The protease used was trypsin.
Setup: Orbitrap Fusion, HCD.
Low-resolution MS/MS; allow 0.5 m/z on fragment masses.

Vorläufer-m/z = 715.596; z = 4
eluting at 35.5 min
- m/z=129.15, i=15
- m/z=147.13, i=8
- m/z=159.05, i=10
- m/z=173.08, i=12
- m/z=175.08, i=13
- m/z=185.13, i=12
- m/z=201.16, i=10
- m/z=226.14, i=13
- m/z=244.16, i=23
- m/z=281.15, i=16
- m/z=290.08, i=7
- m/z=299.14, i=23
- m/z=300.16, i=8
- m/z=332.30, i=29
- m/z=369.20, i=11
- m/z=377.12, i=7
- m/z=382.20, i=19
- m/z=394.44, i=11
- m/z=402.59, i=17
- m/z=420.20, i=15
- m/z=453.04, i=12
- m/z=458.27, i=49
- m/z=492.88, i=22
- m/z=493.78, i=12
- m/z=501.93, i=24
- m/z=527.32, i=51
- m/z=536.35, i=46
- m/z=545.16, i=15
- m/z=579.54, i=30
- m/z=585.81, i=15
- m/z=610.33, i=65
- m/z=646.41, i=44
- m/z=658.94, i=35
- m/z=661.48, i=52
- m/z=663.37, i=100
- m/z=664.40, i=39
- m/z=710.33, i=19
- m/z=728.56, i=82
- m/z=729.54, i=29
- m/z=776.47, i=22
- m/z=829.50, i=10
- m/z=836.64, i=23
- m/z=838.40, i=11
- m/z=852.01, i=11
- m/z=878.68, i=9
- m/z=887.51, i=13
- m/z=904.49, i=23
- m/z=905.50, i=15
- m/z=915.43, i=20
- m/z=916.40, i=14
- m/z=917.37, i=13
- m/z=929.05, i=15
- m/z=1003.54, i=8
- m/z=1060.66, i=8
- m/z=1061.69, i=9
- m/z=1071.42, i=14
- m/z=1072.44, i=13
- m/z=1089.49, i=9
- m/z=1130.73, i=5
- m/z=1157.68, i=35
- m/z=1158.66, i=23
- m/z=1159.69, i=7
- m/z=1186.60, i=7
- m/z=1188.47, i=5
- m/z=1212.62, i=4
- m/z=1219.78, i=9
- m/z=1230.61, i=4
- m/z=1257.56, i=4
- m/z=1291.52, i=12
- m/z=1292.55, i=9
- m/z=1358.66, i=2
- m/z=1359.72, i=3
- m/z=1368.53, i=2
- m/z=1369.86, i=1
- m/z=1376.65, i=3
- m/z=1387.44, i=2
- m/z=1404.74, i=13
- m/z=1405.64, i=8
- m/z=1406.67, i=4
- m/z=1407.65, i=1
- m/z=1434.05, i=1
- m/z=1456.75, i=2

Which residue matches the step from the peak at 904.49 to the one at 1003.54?
The match is valine (V): gap 99.05, residue mass 99.07.

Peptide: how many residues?
28 residues.

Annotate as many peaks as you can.
y1-H2O (129.15); y1 (147.13); y2-H2O (226.14); y2 (244.16); y7++ (332.30); b7++ (394.44); y4-H2O (420.20); y9++ (453.04); b8++ (458.27); b9++ (501.93); b10++ (545.16); y12++ (579.54); b12++ (646.41); y7 (663.37); y7 13C (664.40); y15++ (728.56); y8 (776.47); y17++ (836.64); b16++ (852.01); y9-NH3 (887.51); y9 (904.49); y9 13C (905.50); b8 (915.43); b8 13C (916.40); b18++ (929.05); y10 (1003.54); y11 (1060.66); b10-H2O (1071.42); b10 (1089.49); y12 (1157.68); y12 13C (1158.66); b11 (1188.47); b12 (1291.52); b12 13C (1292.55); y14 (1358.66); a13 (1376.65); b13 (1404.74); b13 13C (1405.64)

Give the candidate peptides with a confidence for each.
(pyro)-QHEHGTNQSSVCLPSNPGVQLPAGGHPK (99%)

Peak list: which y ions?
y1, y2, y7, y8, y9, y10, y11, y12, y14, y15 and y17.

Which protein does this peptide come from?
Protein cordon-bleu (Cobl, Q5NBX1), residues 1000 to 1027.

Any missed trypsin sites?
Zero missed sites.

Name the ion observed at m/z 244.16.
m/z 244.16 corresponds to y2, i.e. the last 2 residues (PK), charge 1+.